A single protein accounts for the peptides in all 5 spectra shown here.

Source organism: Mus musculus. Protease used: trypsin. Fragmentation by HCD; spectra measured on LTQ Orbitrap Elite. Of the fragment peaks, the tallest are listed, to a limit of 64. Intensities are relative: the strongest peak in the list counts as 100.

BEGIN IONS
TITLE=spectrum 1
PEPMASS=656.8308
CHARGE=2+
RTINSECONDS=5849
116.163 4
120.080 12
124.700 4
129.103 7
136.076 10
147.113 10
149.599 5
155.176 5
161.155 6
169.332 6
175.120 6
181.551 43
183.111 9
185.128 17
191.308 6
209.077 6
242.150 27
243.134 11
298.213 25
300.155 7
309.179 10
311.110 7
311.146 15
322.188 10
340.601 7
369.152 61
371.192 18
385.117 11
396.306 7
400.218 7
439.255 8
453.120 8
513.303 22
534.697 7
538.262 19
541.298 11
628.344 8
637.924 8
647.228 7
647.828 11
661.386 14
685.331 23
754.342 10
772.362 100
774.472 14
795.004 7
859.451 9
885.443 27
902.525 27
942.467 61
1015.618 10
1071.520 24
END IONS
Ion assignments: 120.080 [imm F]; 175.120 [y1]; 242.150 [b3]; 243.134 [int. LE]; 300.155 [int. GLE]; 322.188 [y2]; 371.192 [b4]; 513.303 [a6]; 538.262 [y4]; 541.298 [b6]; 647.828 [parent-H2O++]; 685.331 [y5]; 772.362 [y6]; 885.443 [y7]; 942.467 [y8]; 1071.520 [y9]
Proposed peptides: {"AGLEGISFSEFR": 0.99}

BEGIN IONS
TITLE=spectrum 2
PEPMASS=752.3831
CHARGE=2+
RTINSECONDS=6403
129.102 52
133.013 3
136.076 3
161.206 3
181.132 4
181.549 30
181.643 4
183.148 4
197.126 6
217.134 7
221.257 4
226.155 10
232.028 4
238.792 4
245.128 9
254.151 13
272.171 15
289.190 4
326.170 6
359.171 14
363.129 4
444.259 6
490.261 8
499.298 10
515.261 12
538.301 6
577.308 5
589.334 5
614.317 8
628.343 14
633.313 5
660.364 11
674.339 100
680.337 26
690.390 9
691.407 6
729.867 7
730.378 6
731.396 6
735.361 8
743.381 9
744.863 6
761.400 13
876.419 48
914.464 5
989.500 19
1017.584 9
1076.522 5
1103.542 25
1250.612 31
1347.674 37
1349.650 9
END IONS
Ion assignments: 129.102 [a1]; 217.134 [int. PF-CO]; 226.155 [a2]; 245.128 [int. PF]; 254.151 [b2]; 272.171 [y2]; 359.171 [int. PFN]; 499.298 [y4]; 515.261 [b4]; 614.317 [y5]; 628.343 [b5]; 674.339 [y11++]; 743.381 [b6]; 761.400 [y6]; 876.419 [y7]; 989.500 [y8]; 1103.542 [y9]; 1250.612 [y10]; 1347.674 [y11]
Proposed peptides: {"[+57.0215]-VPFNIDFDNLPR": 0.90}

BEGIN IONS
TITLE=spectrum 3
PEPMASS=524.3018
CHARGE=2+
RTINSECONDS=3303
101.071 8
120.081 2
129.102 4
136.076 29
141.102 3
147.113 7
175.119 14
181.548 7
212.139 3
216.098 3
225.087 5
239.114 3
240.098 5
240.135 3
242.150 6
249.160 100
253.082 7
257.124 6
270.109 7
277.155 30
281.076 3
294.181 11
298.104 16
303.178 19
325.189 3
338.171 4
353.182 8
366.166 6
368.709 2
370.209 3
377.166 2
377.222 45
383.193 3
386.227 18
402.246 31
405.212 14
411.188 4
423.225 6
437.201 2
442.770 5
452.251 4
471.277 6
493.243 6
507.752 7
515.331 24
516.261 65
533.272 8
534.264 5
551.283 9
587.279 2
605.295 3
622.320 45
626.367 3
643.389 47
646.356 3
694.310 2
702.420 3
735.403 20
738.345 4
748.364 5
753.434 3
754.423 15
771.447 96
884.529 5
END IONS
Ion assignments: 101.071 [imm Q]; 136.076 [imm Y]; 175.119 [y1]; 242.150 [int. IQ]; 249.160 [a2]; 257.124 [int. QQ]; 277.155 [b2]; 303.178 [y2]; 370.209 [int. IQQ]; 377.222 [a3]; 386.227 [y6++]; 402.246 [y3]; 405.212 [b3]; 442.770 [y7++]; 515.331 [y4]; 533.272 [b4]; 626.367 [y5-NH3]; 643.389 [y5]; 646.356 [b5]; 754.423 [y6-NH3]; 771.447 [y6]; 884.529 [y7]
Proposed peptides: {"YIQQIVQR": 0.99}

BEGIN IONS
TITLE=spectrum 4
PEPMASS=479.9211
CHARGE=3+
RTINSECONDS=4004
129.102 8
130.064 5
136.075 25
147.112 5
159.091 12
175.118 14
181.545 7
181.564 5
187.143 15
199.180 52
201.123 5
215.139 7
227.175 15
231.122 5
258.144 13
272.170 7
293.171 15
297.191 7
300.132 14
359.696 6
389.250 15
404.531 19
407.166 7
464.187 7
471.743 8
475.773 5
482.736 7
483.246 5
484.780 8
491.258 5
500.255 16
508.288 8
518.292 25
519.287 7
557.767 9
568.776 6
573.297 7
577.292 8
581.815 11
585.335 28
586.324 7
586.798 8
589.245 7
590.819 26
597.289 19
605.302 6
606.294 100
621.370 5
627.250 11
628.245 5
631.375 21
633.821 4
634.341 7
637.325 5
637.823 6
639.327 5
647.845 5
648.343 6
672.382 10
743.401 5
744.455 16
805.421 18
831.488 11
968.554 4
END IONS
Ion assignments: 136.075 [imm Y]; 175.118 [y1]; 199.180 [a2]; 227.175 [b2]; 293.171 [y5++]; 404.531 [y11+++]; 407.166 [int. PDGH]; 464.187 [int. PDGHG]; 471.743 [y8++]; 500.255 [y9++]; 557.767 [y10++]; 585.335 [y5]; 597.289 [y11-H2O++]; 606.294 [y11++]; 627.250 [int. PDGHGY]; 805.421 [y7]
Proposed peptides: {"LLPDGHGYPEALR": 0.99}

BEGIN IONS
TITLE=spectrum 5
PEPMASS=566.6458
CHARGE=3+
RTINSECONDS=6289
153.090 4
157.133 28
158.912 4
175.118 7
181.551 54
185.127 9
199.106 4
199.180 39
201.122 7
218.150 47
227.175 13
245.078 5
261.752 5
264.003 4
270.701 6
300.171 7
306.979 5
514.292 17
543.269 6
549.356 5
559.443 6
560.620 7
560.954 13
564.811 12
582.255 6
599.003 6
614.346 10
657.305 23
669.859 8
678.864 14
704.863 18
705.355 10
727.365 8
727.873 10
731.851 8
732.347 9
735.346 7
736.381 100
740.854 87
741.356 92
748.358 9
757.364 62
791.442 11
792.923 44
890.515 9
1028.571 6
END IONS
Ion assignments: 175.118 [y1]; 199.180 [a2]; 227.175 [b2]; 514.292 [y8++]; 564.811 [y9++]; 614.346 [y10++]; 669.859 [y11-H2O++]; 678.864 [y11++]; 727.873 [y12-NH3++]; 736.381 [y12++]; 791.442 [y6]; 792.923 [y13++]; 890.515 [y7]
Proposed peptides: {"ILDEVTHVQDLFLR": 0.99}

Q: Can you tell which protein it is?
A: E3 ubiquitin-protein ligase RNF213 (Rnf213, E9Q555).